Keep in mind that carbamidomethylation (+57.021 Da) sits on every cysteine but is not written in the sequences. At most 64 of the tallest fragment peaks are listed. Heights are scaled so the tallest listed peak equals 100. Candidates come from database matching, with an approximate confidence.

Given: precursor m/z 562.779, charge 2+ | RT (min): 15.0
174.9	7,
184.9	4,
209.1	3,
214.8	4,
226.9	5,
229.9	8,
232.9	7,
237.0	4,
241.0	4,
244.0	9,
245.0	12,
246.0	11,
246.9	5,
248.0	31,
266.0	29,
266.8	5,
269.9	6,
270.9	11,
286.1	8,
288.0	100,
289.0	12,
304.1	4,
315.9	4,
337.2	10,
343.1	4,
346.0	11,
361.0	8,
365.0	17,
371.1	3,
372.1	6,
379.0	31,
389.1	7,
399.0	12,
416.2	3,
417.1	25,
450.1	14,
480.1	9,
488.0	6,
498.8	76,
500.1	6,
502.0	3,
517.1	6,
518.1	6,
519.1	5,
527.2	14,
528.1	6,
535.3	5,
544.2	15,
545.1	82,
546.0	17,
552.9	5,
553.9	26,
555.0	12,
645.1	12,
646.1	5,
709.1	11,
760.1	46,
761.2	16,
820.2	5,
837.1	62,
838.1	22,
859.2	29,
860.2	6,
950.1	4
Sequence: AGHVDQNDIR
ID confidence: 0.99
Mods: none
Elemental formula: C45H73N17O17
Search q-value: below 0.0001
Protein's organism: Escherichia coli
Ions assigned: 174.9 is y1; 248.0 is b3-H2O; 266.0 is b3; 270.9 is y2-NH3; 288.0 is y2; 365.0 is b4; 480.1 is b5; 498.8 is y8(2+); 500.1 is y4-NH3; 517.1 is y4; 527.2 is y9(2+); 553.9 is prec-H2O(2+); 645.1 is y5; 646.1 is y5 13C; 760.1 is y6; 761.2 is y6 13C; 820.2 is b8-NH3; 837.1 is b8; 838.1 is b8 13C; 859.2 is y7; 860.2 is y7 13C

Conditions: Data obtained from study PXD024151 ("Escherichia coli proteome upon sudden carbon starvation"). The material is from Escherichia coli. Recorded for this sample: material: cells. Digested with trypsin. The fragmentation method was CID, and the measurements were made on LTQ Orbitrap Elite. Fragment masses are of low resolution, good to about 0.5 m/z.